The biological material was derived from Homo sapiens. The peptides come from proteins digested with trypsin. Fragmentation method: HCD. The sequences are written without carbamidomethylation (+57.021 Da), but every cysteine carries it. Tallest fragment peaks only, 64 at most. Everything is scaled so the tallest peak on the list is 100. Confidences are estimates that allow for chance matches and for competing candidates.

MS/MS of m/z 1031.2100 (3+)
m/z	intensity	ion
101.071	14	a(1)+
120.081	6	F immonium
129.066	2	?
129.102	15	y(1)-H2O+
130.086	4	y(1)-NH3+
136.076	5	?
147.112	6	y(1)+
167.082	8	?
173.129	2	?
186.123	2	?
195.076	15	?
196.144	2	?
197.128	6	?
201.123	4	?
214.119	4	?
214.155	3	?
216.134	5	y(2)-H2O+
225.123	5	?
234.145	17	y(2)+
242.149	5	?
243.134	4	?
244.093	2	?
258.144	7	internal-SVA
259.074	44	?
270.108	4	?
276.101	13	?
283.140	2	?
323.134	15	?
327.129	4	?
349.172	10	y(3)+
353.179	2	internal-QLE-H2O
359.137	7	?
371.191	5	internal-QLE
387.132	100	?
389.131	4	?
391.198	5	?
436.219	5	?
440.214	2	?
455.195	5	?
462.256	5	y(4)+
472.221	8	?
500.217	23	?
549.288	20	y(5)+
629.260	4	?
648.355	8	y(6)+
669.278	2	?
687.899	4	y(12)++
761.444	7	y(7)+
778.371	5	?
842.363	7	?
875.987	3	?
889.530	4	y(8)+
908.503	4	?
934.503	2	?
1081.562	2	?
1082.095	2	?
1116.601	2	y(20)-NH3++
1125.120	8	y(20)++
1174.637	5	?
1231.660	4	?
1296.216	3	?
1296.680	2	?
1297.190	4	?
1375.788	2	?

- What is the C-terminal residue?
  K (lysine).

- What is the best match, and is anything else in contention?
  QMQLENVSVALEFLDRESIKLVSIDSK
Confidence: fairly high, 90%

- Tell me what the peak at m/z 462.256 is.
  It is y(4)+ at m/z 462.256: the last 4 residues (IDSK), charge 1+.